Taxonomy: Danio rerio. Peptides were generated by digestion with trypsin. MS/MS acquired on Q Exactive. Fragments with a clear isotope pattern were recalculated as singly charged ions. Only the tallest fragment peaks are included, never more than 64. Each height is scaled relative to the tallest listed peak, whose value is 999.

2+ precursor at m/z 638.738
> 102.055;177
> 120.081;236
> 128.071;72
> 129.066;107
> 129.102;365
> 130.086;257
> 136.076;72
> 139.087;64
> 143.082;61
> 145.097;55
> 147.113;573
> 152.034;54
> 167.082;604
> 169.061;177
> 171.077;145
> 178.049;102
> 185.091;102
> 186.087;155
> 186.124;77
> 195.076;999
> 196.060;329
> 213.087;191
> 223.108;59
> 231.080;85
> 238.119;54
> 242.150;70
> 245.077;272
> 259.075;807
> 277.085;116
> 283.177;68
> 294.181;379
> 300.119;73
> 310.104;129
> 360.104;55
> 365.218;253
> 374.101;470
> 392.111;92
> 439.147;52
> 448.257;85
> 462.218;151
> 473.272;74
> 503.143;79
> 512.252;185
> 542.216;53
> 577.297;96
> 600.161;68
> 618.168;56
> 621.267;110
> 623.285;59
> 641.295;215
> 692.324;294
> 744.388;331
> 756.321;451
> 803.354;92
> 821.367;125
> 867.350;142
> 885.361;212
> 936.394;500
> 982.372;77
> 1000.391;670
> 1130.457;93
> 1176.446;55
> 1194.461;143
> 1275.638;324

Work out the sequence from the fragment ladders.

A precursor at m/z 638.738 with charge 2+ means a neutral mass of 1275.461 Da.

The y series goes from the C-terminus, and its starting value is water plus a proton (19.018):
y1 147.113: +128.095 = K
y2 294.181: +147.068 = F
y3 365.218: +71.037 = A
y4 512.252: +147.034 = M(+15.99)
y5 641.295: +129.043 = E
y6 756.321: +115.026 = D
y7 885.361: +129.040 = E
y8 1000.391: +115.030 = D
Subtract the last y ion from the whole peptide (MH+): 276.08 = a gap (could be E + M(+15.99), in either order)

b-ion ladder, read starting at the N-terminus, from a single proton (1.007):
b2 277.085: +276.078 = a gap (could be E + M(+15.99), in either order)
b3 392.111: +115.026 = D

That gives {276.078}DEDEM[+15.9949]AFK; these steps do not settle the rest.

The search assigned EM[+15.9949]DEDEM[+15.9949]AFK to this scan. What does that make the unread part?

EM[+15.9949] accounts for the 276.078 gap (calc. 276.078).
Peptide mass: 1275.464 Da (calculated).

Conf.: very strong, 99%
Ion assignments:
a(1)	102.06
immonium F	120.08
y(1)-18	129.10
y(1)-17	130.09
y(1)	147.11
b(2)-64	213.09
int. DE	245.08
b(2)-18	259.08
b(2)	277.09
y(2)	294.18
int. DED	360.10
y(3)	365.22
b(3)-18	374.10
b(3)	392.11
y(4)-64	448.26
b(4)-18	503.14
y(4)	512.25
y(5)-64	577.30
b(5)-18	618.17
y(5)-18	623.29
y(5)	641.30
y(6)-64	692.32
y(6)	756.32
y(7)-64	821.37
y(7)-18	867.35
y(7)	885.36
y(8)-64	936.39
y(8)-18	982.37
y(8)	1000.39